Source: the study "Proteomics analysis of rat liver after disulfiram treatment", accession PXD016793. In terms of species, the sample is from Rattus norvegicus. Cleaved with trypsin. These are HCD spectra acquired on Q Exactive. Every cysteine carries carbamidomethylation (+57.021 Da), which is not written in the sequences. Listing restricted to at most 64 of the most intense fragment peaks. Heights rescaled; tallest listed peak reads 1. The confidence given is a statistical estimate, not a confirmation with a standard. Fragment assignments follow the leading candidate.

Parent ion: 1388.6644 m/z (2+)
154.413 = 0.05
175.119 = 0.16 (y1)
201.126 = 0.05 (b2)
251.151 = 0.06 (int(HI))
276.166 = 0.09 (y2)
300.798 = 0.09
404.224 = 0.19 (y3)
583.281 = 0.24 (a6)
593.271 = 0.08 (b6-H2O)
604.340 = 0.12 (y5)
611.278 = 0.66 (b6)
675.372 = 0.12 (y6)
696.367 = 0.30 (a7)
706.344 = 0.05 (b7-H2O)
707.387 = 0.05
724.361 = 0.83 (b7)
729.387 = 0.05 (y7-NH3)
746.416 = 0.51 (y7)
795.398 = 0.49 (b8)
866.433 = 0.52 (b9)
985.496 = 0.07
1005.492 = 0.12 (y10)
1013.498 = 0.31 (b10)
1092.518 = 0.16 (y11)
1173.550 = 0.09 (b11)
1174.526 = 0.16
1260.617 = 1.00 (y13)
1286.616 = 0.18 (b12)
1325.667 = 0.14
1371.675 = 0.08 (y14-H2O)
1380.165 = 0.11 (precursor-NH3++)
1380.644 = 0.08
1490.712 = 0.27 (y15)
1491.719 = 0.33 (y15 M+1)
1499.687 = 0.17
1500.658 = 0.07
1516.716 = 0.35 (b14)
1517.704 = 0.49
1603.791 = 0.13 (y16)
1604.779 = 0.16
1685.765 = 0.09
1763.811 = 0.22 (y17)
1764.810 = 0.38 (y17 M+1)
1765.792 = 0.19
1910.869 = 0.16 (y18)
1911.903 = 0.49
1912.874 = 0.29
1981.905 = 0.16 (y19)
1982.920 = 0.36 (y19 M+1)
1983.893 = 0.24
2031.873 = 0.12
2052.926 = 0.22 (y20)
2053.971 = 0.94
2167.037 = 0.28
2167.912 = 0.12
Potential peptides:
#1 LSSGEHIAAFCLTEPASGSDAASIQTR, probability 0.99
Modifications: only the fixed ones | Calculated mass: 2775.3134 Da | Precursor mass error: +0.3 ppm | Cleavages seen: 17 of 26 | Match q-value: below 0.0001 | Taxon: Rattus norvegicus | Neutral mass: 2775.314 Da | Residues the ladder does not order: L1-S2, S3-H6, T13-E14, P15-A16, G18-D20, S23-I24